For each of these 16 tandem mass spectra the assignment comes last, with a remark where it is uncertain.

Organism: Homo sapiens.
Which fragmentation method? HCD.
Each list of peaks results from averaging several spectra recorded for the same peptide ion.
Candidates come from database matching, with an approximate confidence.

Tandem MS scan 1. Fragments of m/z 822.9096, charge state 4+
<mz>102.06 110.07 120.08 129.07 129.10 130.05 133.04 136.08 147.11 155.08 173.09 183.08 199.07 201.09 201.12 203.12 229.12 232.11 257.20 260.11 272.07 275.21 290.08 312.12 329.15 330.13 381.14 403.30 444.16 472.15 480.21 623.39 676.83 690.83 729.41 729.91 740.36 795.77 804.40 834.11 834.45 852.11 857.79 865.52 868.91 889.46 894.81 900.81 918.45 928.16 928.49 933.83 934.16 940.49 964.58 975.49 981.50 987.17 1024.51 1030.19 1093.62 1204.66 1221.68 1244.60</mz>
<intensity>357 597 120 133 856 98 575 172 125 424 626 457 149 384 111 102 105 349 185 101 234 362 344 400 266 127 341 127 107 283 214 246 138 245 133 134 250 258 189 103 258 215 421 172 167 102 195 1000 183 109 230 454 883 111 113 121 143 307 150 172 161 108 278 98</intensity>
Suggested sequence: EAEC(cam)VEADSGRLASELNHVQEVLEGYKKK
Certainty: 0.99
Not ruled out: none
Mods: carbamidomethylation on C4 | Bonds covered: 16 of 28 | Residues whose order the peaks leave open: E1-A2, S9-N17, H18-V19, L23-E24, G25-Y26
Labelled peaks:
y1: 147.11
y2: 275.21
y3: 403.30
y5: 623.39
y7: 865.52
y8: 964.58
y9: 1093.62
y10: 1221.68
y12^2+: 729.41
y21^3+: 795.77
y22^3+: 834.11
y23^3+: 857.79
y24^3+: 900.81
y25^3+: 933.83
y26^3+: 987.17
y27^3+: 1030.19
b2: 201.09
b3: 330.13
y1-H2O: 129.10
y2-H2O: 257.20
y10-NH3: 1204.66
b2-H2O: 183.08
b3-H2O: 312.12
b4-H2O: 472.15
a1: 102.06
a2: 173.09
VE-CO internal: 201.12
VE internal: 229.12
C(cam)V-CO internal: 232.11
C(cam)V internal: 260.11
EC(cam)-H2O internal: 272.07
EC(cam) internal: 290.08
imm H: 110.07
imm C(cam): 133.04
imm Y: 136.08
y12^2+ M+1: 729.91
y22^3+ M+1: 834.45
y25^3+ M+1: 934.16

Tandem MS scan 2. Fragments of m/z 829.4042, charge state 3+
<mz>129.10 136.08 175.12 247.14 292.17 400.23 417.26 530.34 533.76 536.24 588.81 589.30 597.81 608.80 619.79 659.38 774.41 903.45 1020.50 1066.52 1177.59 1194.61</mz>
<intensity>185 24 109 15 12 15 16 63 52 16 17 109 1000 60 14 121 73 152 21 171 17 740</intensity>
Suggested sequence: NM(ox)QGLVEDFKNKYEDEINKR
Certainty: 0.90
Not ruled out: none
Mods: oxidation on M2 | Bonds covered: 8 of 19 | Protein's organism: Homo sapiens | Residues whose order the peaks leave open: N1-N11, N18-K19
Labelled peaks:
y1: 175.12
y3: 417.26
y4: 530.34
y5: 659.38
y6: 774.41
y7: 903.45
y8: 1066.52
y8^2+: 533.76
y9: 1194.61
y9^2+: 597.81
y3-NH3: 400.23
y9-NH3: 1177.59
y9-H2O^2+: 588.81
y9-NH3^2+: 589.30
KY internal: 292.17
KYED internal: 536.24
imm Y: 136.08

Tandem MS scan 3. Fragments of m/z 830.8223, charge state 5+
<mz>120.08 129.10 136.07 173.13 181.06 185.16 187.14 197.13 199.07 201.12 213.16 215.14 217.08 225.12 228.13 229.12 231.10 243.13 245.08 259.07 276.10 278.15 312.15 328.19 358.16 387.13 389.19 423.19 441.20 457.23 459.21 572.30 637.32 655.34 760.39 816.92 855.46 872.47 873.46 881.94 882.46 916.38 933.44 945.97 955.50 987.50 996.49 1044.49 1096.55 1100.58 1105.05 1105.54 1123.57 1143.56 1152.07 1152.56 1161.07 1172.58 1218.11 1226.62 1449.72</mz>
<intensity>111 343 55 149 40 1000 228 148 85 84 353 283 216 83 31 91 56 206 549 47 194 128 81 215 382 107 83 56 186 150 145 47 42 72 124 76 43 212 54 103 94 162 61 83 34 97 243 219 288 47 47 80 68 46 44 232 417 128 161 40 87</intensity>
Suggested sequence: VLDELTLTKADLEM(ox)QIESLTEELAYLKKNHEEEMK
Certainty: 0.90
Not ruled out: none
Mods: oxidation on M14 | Bonds covered: 11 of 34 | Protein's organism: Homo sapiens | Residues whose order the peaks leave open: V1-L2, L5-I16, S18-L19, A24-K28, N29-E33, M34-K35
Labelled peaks:
y2: 278.15
y7: 916.38
y12^2+: 760.39
y13^2+: 816.92
y15^2+: 945.97
y16^2+: 996.49
y18^2+: 1096.55
y19^2+: 1161.07
b2: 213.16
b3: 328.19
b4: 457.23
y1-H2O: 129.10
y3-H2O: 389.19
y19-H2O^2+: 1152.07
y19-NH3^2+: 1152.56
a2: 185.16
SL-CO internal: 173.13
LT-CO internal: 187.14
LT-H2O internal: 197.13
ES-H2O internal: 199.07
SL internal: 201.12
LT internal: 215.14
ES internal: 217.08
EL-H2O internal: 225.12
LD internal: 229.12
TE internal: 231.10
EL internal: 243.13
DE internal: 245.08
M(ox)Q internal: 276.10
LDE internal: 358.16
DELT internal: 459.21
imm Y: 136.07

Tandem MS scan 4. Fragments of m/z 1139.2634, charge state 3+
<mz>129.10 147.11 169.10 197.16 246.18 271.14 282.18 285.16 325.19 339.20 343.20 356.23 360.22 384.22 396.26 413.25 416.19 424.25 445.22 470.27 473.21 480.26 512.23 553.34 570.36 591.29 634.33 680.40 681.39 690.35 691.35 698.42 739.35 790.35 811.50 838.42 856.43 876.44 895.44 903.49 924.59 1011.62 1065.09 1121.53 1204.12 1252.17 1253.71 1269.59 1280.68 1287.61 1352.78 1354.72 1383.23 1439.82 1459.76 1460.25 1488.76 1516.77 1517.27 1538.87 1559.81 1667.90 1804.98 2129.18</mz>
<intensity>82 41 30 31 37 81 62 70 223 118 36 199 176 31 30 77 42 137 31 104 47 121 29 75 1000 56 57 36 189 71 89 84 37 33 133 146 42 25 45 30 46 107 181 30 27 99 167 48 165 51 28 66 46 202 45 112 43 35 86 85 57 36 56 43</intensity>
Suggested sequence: GVGGLGGPGGFGPGGYPGGIHEVSVNQSLLQPLNVK
Certainty: 0.99
Not ruled out: none
Mods: none | Bonds covered: 19 of 35 | Protein's organism: Homo sapiens | Residues whose order the peaks leave open: G1-G4, P8-F11, P13-Y16, P17-I20, H21-E22, N26-Q27, P32-L33
Labelled peaks:
y1: 147.11
y2: 246.18
y3: 360.22
y5: 570.36
y6: 698.42
y7: 811.50
y8: 924.59
y9: 1011.62
y11: 1253.71
y12: 1352.78
y13: 1439.82
y14: 1538.87
y16: 1804.98
y20: 2129.18
y20^2+: 1065.09
y24^2+: 1252.17
y25^2+: 1280.68
y29^2+: 1459.76
y31^2+: 1516.77
b4: 271.14
b5: 384.22
b11: 856.43
b16: 1287.61
y3-NH3: 343.20
y5-NH3: 553.34
y6-NH3: 681.39
b7-H2O: 480.26
b9-H2O: 634.33
b10-H2O: 691.35
b11-H2O: 838.42
b12-H2O: 895.44
b16-H2O: 1269.59
a2: 129.10
a5: 356.23
GGLG internal: 285.16
PLN internal: 325.19
LQP internal: 339.20
PGGFG internal: 416.19
PLNV internal: 424.25
PGGIHE internal: 591.29
y29^2+ M+1: 1460.25
y31^2+ M+1: 1517.27

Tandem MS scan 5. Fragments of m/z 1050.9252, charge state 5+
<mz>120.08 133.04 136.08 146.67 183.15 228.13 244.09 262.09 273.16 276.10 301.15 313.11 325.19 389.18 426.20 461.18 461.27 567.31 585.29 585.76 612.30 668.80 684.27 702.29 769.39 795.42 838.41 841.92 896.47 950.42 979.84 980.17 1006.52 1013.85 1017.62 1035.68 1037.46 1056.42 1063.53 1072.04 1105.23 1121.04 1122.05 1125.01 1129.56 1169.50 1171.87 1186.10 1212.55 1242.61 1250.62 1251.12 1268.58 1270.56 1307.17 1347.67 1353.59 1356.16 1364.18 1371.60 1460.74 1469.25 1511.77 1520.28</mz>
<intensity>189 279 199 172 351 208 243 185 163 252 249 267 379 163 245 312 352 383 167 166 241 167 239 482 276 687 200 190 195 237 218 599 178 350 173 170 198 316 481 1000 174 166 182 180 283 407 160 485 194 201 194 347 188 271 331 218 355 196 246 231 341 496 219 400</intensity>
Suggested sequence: SGGVC(cam)GPSPPC(cam)ITTVSVNESLLTPLNLEIDPNAQC(cam)VKQEEKEQIKSLN
Certainty: 0.90
Not ruled out: none
Mods: carbamidomethylation on C5, carbamidomethylation on C11 and carbamidomethylation on C35 | Bonds covered: 15 of 47 | Residues whose order the peaks leave open: S1-V4, G6-S8, P9-C11, V15-T23, P24-L25, P31-I44, K45-N48
Labelled peaks:
y4: 461.27
y18^2+: 1072.04
y19^2+: 1129.56
y20^2+: 1186.10
y21^2+: 1250.62
y22^2+: 1307.17
y23^2+: 1364.18
y25^2+: 1469.25
y25^3+: 979.84
b4: 301.15
b5: 461.18
b8: 702.29
b11: 1056.42
b12: 1169.50
b13: 1270.56
b14: 1371.60
y2-H2O: 228.13
y18-NH3^2+: 1063.53
y19-NH3^2+: 1121.04
y25-NH3^2+: 1460.74
b8-H2O: 684.27
b14-H2O: 1353.59
a4: 273.16
NE internal: 244.09
PLN internal: 325.19
PLNLE internal: 567.31
imm C(cam): 133.04
y25^3+ M+1: 980.17
y21^2+ M+1: 1251.12

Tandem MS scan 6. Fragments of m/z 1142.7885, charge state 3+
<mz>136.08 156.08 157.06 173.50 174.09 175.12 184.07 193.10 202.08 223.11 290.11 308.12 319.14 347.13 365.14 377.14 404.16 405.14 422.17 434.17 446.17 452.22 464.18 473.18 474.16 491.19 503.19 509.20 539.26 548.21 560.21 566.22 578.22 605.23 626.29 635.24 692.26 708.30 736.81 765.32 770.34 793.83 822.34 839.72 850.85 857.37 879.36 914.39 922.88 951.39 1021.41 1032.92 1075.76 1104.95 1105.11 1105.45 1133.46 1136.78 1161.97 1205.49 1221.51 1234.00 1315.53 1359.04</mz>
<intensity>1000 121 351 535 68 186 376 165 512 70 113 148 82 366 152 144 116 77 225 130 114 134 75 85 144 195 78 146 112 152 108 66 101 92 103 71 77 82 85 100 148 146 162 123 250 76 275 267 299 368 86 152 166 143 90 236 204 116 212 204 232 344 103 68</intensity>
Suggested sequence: GSYGSGGSSYGSGGGSYGSGGGGGGHGSYGSGSSSGGYRGG
Certainty: 0.90
Not ruled out: none
Mods: none | Bonds covered: 16 of 40 | Protein's organism: Homo sapiens | Residues whose order the peaks leave open: G1-Y3, S5-G6, S8-G11, S12-G13, S16-G18, S19-G20, H26-G37, Y38-G41
Labelled peaks:
y4: 452.22
y16^2+: 736.81
y17^2+: 765.32
y18^2+: 793.83
y19^2+: 822.34
y20^2+: 850.85
y21^2+: 879.36
y23^2+: 951.39
y26^2+: 1104.95
y27^2+: 1133.46
y28^2+: 1161.97
y30^2+: 1234.00
b3: 308.12
b4: 365.14
b6: 509.20
b7: 566.22
b3-H2O: 290.11
b4-H2O: 347.13
b5-H2O: 434.17
b6-H2O: 491.19
b7-H2O: 548.21
b8-H2O: 635.24
precursor-H2O^3+: 1136.78
GSG-H2O internal: 184.07
GSG internal: 202.08
imm Y: 136.08
y26^2+ M+1: 1105.45

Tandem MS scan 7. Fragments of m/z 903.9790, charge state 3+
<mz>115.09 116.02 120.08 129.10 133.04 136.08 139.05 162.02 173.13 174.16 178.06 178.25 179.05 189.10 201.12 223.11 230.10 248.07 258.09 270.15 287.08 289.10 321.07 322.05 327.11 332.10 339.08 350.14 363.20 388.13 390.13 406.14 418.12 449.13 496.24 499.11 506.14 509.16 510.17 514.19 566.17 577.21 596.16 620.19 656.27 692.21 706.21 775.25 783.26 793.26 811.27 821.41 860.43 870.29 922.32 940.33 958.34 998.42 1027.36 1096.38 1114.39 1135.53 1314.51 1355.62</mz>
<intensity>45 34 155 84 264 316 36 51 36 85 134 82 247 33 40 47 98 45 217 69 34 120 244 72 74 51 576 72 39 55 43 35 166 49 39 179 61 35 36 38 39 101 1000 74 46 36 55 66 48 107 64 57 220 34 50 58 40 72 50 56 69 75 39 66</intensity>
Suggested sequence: TGSC(cam)C(cam)GSTFSSLSYGGGC(cam)C(cam)QPC(cam)C(cam)C(cam)
Certainty: 0.90
Not ruled out: none
Mods: carbamidomethylation on C4, carbamidomethylation on C5, carbamidomethylation on C18, carbamidomethylation on C19, carbamidomethylation on C22, carbamidomethylation on C23 and carbamidomethylation on C24 | Bonds covered: 9 of 23 | Residues whose order the peaks leave open: G2-C4, G6-T8, S10-Q20
Labelled peaks:
y1: 179.05
y2: 339.08
y3: 499.11
y4: 596.16
y23^3+: 870.29
b4: 406.14
b5: 566.17
b8: 811.27
b9: 958.34
y2-H2O: 321.07
b4-H2O: 388.13
b7-H2O: 692.21
b8-H2O: 793.26
b9-H2O: 940.33
b10-H2O: 1027.36
b11-H2O: 1114.39
b13-H2O: 1314.51
SL-CO internal: 173.13
SL internal: 201.12
PC(cam)-CO internal: 230.10
SC(cam) internal: 248.07
PC(cam) internal: 258.09
C(cam)Q internal: 289.10
GGGC(cam) internal: 332.10
PC(cam)C(cam) internal: 418.12
C(cam)C(cam)Q internal: 449.13
GC(cam)C(cam)Q internal: 506.14
imm F: 120.08
imm C(cam): 133.04
imm Y: 136.08

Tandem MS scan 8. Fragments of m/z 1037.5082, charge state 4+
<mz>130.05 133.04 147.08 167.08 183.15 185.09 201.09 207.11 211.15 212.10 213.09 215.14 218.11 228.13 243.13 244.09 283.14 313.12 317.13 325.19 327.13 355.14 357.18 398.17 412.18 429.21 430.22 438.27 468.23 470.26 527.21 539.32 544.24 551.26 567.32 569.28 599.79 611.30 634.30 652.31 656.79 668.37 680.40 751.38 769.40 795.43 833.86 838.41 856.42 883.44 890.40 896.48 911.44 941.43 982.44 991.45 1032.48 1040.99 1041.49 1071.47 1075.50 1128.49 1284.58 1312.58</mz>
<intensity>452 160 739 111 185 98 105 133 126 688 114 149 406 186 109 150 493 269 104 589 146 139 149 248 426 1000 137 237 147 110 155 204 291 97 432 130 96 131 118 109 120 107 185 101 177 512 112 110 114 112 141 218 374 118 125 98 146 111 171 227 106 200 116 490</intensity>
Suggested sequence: SFGYRSGGVC(cam)GPSPPC(cam)ITTVSVNESLLTPLNLEIDPNAQ
Certainty: 0.90
Not ruled out: none
Mods: carbamidomethylation on C10 and carbamidomethylation on C16 | Bonds covered: 13 of 38 | Residues whose order the peaks leave open: S1-R5, S6-V9, P12-S13, P14-C16, S21-I34, P36-N37
Labelled peaks:
y1: 147.08
y2: 218.11
y4: 429.21
y5: 544.24
b5: 611.30
b9: 911.44
b10: 1071.47
b11: 1128.49
b13: 1312.58
b13^2+: 656.79
b16^2+: 833.86
b17^2+: 890.40
b19^2+: 991.45
b20^2+: 1040.99
y1-NH3: 130.05
y2-NH3: 201.09
y4-NH3: 412.18
y5-NH3: 527.21
b19-H2O^2+: 982.44
b20-NH3^2+: 1032.48
b21-H2O^2+: 1075.50
a2: 207.11
a9: 883.44
a13: 1284.58
PS-H2O internal: 167.08
PL-CO internal: 183.15
PS internal: 185.09
PL internal: 211.15
PN internal: 212.10
DP internal: 213.09
IT internal: 215.14
LN internal: 228.13
LE internal: 243.13
NE internal: 244.09
PNA internal: 283.14
GVC(cam) internal: 317.13
PLN internal: 325.19
DPN internal: 327.13
PPC(cam) internal: 355.14
NLE internal: 357.18
DPNA internal: 398.17
PLNL internal: 438.27
PPC(cam)I internal: 468.23
LNLE internal: 470.26
PLNLE internal: 567.32
PPC(cam)IT internal: 569.28
PSPPC(cam)I internal: 652.31
PLNLEI internal: 680.40
imm C(cam): 133.04
y4 M+1: 430.22
b20^2+ M+1: 1041.49

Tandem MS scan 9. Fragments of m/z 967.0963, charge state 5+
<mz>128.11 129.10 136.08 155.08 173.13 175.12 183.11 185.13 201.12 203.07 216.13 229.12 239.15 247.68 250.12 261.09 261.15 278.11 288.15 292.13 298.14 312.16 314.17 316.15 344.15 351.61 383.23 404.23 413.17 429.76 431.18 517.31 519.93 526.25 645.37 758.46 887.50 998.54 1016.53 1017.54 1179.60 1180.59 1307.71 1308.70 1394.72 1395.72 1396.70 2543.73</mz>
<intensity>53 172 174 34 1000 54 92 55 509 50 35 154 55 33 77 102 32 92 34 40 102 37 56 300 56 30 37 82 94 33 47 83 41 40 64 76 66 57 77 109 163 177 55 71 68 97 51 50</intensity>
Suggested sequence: SLDLDSIIAEVKAQYEDIAQKSKAEAESLYQSKYEELQITAGR
Certainty: 0.90
Not ruled out: none
Mods: none | Bonds covered: 12 of 42 | Protein's organism: Homo sapiens | Residues whose order the peaks leave open: S1-L2, L4-Q31, T40-G42
Labelled peaks:
y1: 175.12
y4: 404.23
y5: 517.31
y6: 645.37
y7: 758.46
y8: 887.50
y9: 1016.53
y10: 1179.60
y11: 1307.71
y12: 1394.72
b2: 201.12
b3: 316.15
y9-H2O: 998.54
b2-H2O: 183.11
b3-H2O: 298.14
b5-H2O: 526.25
a2: 173.13
a3: 288.15
IA internal: 185.13
DS internal: 203.07
KS internal: 216.13
LD internal: 229.12
QY internal: 292.13
IAE internal: 314.17
DLD internal: 344.15
DLDS internal: 431.18
imm Y: 136.08
y10 M+1: 1180.59
y11 M+1: 1308.70
y12 M+1: 1395.72
y12 M+2: 1396.70

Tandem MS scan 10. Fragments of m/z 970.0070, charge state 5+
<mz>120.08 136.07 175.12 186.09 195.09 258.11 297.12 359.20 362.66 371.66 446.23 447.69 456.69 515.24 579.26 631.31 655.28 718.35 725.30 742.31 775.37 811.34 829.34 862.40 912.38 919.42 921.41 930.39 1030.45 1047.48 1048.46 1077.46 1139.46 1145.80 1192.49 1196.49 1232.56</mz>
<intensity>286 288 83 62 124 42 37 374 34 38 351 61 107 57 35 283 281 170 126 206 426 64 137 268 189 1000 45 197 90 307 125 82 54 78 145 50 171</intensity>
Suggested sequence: HGSTSGQSSTFDQEGSSTGQSSSHGQHGSGSSQSSSYGQQGSGSGQSPSR
Certainty: 0.90
Not ruled out: none
Mods: none | Bonds covered: 18 of 49 | Protein's organism: Homo sapiens | Residues whose order the peaks leave open: H1-G2, S3-Q7, Q13-E14, G15-Y37, G38-Q39, G45-Q46, P48-S49
Labelled peaks:
y1: 175.12
y3: 359.20
y4: 446.23
y6: 631.31
y7: 718.35
y8: 775.37
y9: 862.40
y10: 919.42
y11: 1047.48
y13: 1232.56
b2: 195.09
b7: 655.28
b8: 742.31
b8^2+: 371.66
b9: 829.34
b10: 930.39
b11: 1077.46
b12: 1192.49
b14^2+: 725.30
y11-NH3: 1030.45
y11-H2O^2+: 515.24
y12-H2O^2+: 579.26
b8-H2O^2+: 362.66
b9-H2O: 811.34
b10-H2O: 912.38
b10-H2O^2+: 456.69
GQ internal: 186.09
QE internal: 258.11
imm F: 120.08
imm Y: 136.07

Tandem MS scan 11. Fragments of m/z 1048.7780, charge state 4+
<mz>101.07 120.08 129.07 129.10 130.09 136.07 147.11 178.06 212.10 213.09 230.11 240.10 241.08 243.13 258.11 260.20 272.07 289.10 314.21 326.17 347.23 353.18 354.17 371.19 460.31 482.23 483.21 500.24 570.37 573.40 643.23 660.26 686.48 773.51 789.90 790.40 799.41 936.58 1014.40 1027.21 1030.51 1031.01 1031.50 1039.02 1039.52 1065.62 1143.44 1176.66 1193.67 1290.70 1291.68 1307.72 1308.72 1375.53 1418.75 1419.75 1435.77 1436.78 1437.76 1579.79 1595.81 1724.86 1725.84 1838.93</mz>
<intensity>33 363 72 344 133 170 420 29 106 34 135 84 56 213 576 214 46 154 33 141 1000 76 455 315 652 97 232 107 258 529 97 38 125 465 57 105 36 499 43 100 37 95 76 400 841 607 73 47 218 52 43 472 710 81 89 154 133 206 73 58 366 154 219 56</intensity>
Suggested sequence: QMIQEQISNLEAQITDVRQEIEC(cam)QNQEYSLLLSIK
Certainty: 0.90
Not ruled out: none
Mods: carbamidomethylation on C23 | Bonds covered: 14 of 34 | Protein's organism: Homo sapiens | Residues whose order the peaks leave open: Q1-I21
Labelled peaks:
y1: 147.11
y2: 260.20
y3: 347.23
y4: 460.31
y5: 573.40
y6: 686.48
y7: 773.51
y8: 936.58
y9: 1065.62
y10: 1193.67
y11: 1307.72
y12: 1435.77
y13: 1595.81
y14: 1724.86
y1-H2O: 129.10
y1-NH3: 130.09
y10-NH3: 1176.66
y11-NH3: 1290.70
y12-NH3: 1418.75
y13-NH3^2+: 789.90
y17-H2O^2+: 1039.02
y17-NH3^2+: 1039.52
a1: 101.07
QE-CO internal: 230.11
QE-H2O internal: 240.10
LE internal: 243.13
QE internal: 258.11
C(cam)Q internal: 289.10
SLL internal: 314.21
IQE-H2O internal: 353.18
IQE internal: 371.19
QEIE internal: 500.24
imm Y: 136.07
y13-NH3^2+ M+1: 790.40
y11-NH3 M+1: 1291.68
y11 M+1: 1308.72
y12 M+1: 1436.78
y12 M+2: 1437.76
y14 M+1: 1725.84

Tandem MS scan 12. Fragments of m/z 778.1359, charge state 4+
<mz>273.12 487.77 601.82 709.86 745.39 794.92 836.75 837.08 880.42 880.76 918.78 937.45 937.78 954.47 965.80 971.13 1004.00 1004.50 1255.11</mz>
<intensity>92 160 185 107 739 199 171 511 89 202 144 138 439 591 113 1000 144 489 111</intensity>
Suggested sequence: VVTGNMGSNDKVGDFVATDLDTGRPSTTVR
Certainty: 0.90
Not ruled out: none
Mods: none | Bonds covered: 10 of 29 | Protein's organism: Homo sapiens | Residues whose order the peaks leave open: G4-N5, G7-K11, V12-F15, T18-D19, L20-D21, T22-R30
Labelled peaks:
y9^2+: 487.77
y11^2+: 601.82
y13^2+: 709.86
y14^2+: 745.39
y15^2+: 794.92
y19^2+: 1004.00
y24^3+: 836.75
y25^3+: 880.42
y27^3+: 937.45
y28^3+: 971.13
TGN internal: 273.12
y25^3+ M+1: 880.76
y27^3+ M+1: 937.78

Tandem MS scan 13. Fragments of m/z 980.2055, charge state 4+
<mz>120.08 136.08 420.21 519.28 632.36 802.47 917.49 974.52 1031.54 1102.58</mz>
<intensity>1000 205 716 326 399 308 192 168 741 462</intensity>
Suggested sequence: SSSSSFGSGFGGGYGGGLGAGFGGGLGAGFGGGFAGGDGLLVGSEK
Certainty: 0.60
Not ruled out: none
Labelled peaks:
y4: 420.21
y5: 519.28
y6: 632.36
y8: 802.47
y9: 917.49
y10: 974.52
y11: 1031.54
y12: 1102.58
imm F: 120.08
imm Y: 136.08

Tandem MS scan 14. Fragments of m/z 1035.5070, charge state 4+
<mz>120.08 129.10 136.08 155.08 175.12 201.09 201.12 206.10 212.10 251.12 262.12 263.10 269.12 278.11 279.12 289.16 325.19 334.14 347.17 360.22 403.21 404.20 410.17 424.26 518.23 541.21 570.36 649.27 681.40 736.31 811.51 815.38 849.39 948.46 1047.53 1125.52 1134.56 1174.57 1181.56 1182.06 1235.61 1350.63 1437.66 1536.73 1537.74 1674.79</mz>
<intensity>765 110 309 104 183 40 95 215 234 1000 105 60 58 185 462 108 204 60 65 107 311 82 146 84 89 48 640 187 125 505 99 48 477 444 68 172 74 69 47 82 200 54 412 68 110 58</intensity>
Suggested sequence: LNDEINFLKVLYDAELSQMQTHVSDTSVVLSMDNNR
Certainty: 0.90
Not ruled out: none
Mods: none | Bonds covered: 15 of 35 | Protein's organism: Homo sapiens | Residues whose order the peaks leave open: L1-E15, L16-H22
Labelled peaks:
y1: 175.12
y2: 289.16
y3: 403.21
y4: 518.23
y5: 649.27
y6: 736.31
y7: 849.39
y8: 948.46
y9: 1047.53
y10: 1134.56
y11: 1235.61
y12: 1350.63
y13: 1437.66
y14: 1536.73
y21^2+: 1181.56
b20-NH3^2+: 1174.57
b27-H2O^2+: 1537.74
AE internal: 201.09
LS internal: 201.12
NF internal: 262.12
imm F: 120.08
imm Y: 136.08
y21^2+ M+1: 1182.06

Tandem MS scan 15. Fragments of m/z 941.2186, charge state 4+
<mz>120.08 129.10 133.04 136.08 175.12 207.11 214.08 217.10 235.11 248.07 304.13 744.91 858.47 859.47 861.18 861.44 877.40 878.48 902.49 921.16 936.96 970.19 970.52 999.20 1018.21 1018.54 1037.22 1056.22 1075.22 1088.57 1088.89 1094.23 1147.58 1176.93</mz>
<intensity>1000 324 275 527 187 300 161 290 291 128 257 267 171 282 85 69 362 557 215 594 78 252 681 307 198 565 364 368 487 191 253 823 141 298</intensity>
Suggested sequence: FSSC(cam)GGGGGSFGAGGGFGSRSLVNLGGSKSISISVARGGGR
Certainty: 0.90
Not ruled out: none
Mods: carbamidomethylation on C4 | Bonds covered: 15 of 40 | Protein's organism: Homo sapiens | Residues whose order the peaks leave open: F1-S2, G12-A13, G15-V23, N24-L25, G26-G40
Labelled peaks:
y1: 175.12
y16^2+: 744.91
y18^2+: 858.47
y27^3+: 859.47
y28^3+: 878.48
y30^3+: 921.16
y31^3+: 970.19
y32^3+: 999.20
y33^3+: 1018.21
y34^3+: 1037.22
y35^3+: 1056.22
y36^3+: 1075.22
y37^3+: 1094.23
y38^3+: 1147.58
b2: 235.11
b2-H2O: 217.10
b3-H2O: 304.13
a2: 207.11
precursor-NH3^4+: 936.96
SC(cam) internal: 248.07
imm F: 120.08
imm C(cam): 133.04
y31^3+ M+1: 970.52
y33^3+ M+1: 1018.54

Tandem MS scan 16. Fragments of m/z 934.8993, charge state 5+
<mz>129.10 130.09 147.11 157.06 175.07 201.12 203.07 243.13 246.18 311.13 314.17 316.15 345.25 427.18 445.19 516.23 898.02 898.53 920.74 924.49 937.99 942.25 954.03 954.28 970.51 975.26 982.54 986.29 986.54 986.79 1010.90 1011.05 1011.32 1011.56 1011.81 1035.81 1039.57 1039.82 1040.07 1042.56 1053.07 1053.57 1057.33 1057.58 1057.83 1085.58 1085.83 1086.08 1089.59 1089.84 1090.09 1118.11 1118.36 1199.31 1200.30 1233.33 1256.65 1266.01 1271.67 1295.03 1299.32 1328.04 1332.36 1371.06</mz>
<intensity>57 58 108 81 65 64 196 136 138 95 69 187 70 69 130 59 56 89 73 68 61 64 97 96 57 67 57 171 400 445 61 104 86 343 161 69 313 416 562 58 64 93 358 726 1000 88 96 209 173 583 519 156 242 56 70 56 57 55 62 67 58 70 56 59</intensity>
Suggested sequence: SDLEANVEALIQEIDFLRRLYEEEIRILQSHISDTSVVVK
Certainty: 0.90
Not ruled out: none
Mods: none | Bonds covered: 9 of 39 | Protein's organism: Homo sapiens | Residues whose order the peaks leave open: S1-D2, N6-D15, F16-E24, I25-V37
Labelled peaks:
y1: 147.11
y2: 246.18
y3: 345.25
y16^2+: 898.02
y25^3+: 1010.90
b2: 203.07
b3: 316.15
b4: 445.19
b5: 516.23
y1-H2O: 129.10
y1-NH3: 130.09
y17-NH3^2+: 954.03
b4-H2O: 427.18
a2: 175.07
y16^2+ M+1: 898.53